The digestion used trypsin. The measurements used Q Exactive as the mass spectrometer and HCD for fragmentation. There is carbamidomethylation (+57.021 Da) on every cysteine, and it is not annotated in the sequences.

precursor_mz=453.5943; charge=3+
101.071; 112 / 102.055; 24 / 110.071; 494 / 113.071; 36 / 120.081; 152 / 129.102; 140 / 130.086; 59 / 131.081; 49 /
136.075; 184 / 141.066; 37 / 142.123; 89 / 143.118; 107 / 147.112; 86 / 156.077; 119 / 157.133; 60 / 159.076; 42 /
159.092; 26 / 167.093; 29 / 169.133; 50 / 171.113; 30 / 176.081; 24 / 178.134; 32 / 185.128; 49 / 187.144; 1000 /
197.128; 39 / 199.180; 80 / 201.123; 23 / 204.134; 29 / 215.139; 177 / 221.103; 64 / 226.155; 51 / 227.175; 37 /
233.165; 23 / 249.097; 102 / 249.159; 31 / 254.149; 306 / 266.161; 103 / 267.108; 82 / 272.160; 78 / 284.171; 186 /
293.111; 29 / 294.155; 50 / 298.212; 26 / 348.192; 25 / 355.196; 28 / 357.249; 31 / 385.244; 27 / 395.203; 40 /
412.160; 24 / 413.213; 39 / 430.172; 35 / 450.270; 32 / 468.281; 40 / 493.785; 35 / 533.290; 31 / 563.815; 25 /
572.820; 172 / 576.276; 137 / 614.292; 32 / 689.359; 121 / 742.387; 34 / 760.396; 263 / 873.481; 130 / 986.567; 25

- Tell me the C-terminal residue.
  Lysine, symbol K.

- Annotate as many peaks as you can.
  102.055 (imm E); 110.071 (imm H); 129.102 (y(1)-H2O); 130.086 (y(1)-NH3); 131.081 (int(GT-CO)); 136.075 (imm Y); 141.066 (int(GT-H2O)); 143.118 (int(LG-CO)); 147.112 (y(1)); 157.133 (int(IA-CO)); 159.076 (int(GT)); 171.113 (int(LG)); 185.128 (int(IA)); 187.144 (a(2)); 197.128 (b(2)-H2O); 199.180 (int(LI-CO)); 215.139 (b(2)); 227.175 (int(LI)); 249.097 (int(EH-H2O)); 254.149 (b(3)-H2O); 266.161 (y(2)-H2O); 267.108 (int(EH)); 272.160 (b(3)); 284.171 (y(2)); 293.111 (int(YE)); 298.212 (int(LIA)); 348.192 (int(ALY)); 355.196 (b(4)-H2O); 385.244 (int(LGTL)); 395.203 (y(3)-H2O); 412.160 (int(YEH-H2O)); 413.213 (y(3)); 430.172 (int(YEH)); 468.281 (b(5)-H2O); 493.785 (y(8)(2+)); 563.815 (y(10)-H2O(2+)); 572.820 (y(10)(2+)); 576.276 (y(4)); 689.359 (y(5)); 742.387 (y(6)-H2O); 760.396 (y(6)); 873.481 (y(7)); 986.567 (y(8))

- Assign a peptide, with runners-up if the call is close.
  TLGTLIALYEHK (99%)

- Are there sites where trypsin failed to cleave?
  No missed cleavages.

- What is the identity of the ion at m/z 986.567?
  Identity of m/z 986.567: y(8) - the last 8 residues (LIALYEHK), charge 1+.

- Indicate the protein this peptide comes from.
  Glucose-6-phosphate isomerase (bma-gpi-1, A0A0I9NC48), residues 856 to 867.